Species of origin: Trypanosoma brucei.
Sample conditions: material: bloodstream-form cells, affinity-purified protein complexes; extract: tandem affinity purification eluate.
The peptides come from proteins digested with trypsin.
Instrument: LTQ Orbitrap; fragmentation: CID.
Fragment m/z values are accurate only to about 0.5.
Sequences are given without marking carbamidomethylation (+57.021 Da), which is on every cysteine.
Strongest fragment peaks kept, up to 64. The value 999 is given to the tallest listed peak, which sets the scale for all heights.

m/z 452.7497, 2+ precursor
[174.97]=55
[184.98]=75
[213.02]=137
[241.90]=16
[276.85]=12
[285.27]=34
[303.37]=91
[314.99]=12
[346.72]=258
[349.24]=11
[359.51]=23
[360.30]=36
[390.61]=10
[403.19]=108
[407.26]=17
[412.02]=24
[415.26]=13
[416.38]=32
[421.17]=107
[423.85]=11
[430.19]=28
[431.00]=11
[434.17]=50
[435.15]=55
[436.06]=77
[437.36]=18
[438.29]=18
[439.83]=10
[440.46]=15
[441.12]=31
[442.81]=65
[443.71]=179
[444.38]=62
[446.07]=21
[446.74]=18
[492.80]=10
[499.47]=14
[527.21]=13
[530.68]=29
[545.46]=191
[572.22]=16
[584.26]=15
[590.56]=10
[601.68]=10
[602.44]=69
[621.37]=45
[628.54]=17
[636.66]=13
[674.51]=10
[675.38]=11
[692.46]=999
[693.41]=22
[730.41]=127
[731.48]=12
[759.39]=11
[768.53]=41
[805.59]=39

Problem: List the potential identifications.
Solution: VLM[+15.9949]ELQR
Estimated probability: 0.99

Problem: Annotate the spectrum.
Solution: b2 (213.02); y2-H2O (285.27); y2 (303.37); y5 2+ (346.72); b3 (360.30); y6 2+ (403.19); y3 (416.38); p-H2O 2+ (443.71); y4 (545.46); b5 (602.44); y5 (692.46); y5 13C (693.41); b6 (730.41); b6 13C (731.48); y6 (805.59)

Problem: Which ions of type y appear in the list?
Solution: y2, y3, y4, y5 and y6.

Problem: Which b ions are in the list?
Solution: b2, b3, b5 and b6.